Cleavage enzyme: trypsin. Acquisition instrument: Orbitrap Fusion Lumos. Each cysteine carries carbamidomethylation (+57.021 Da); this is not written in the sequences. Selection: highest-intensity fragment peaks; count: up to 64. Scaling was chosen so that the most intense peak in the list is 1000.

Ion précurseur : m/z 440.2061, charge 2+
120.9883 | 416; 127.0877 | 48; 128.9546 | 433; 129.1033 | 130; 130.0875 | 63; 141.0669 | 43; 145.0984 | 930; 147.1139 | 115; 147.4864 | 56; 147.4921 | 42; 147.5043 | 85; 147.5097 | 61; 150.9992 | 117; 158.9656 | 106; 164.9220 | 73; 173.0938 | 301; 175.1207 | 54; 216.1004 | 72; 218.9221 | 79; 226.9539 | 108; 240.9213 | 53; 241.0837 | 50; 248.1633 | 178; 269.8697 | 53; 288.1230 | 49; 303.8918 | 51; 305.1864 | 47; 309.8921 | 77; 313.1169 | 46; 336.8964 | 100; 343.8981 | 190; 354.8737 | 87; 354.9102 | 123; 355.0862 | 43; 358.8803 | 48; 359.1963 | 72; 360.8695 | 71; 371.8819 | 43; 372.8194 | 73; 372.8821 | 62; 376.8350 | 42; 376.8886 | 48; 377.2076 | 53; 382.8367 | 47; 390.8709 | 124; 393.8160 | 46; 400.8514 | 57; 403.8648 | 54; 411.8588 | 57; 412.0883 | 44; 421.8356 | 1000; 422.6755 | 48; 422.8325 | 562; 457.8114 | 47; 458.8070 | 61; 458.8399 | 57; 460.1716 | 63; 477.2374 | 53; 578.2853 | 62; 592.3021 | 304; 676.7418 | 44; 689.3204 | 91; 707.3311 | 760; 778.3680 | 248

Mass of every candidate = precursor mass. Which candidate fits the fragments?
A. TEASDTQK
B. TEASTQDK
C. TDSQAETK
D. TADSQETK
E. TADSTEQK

It is D, TADSQETK.

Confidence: 0.99
Marked peaks: 147.1139 is y1; 248.1633 is y2; 377.2076 is y3; 592.3021 is y5; 707.3311 is y6; 778.3680 is y7; 173.0938 is b2; 288.1230 is b3; 129.1033 is y1-H2O; 130.0875 is y1-NH3; 359.1963 is y3-H2O; 689.3204 is y6-H2O; 145.0984 is a2; 460.1716 is internal-DSQE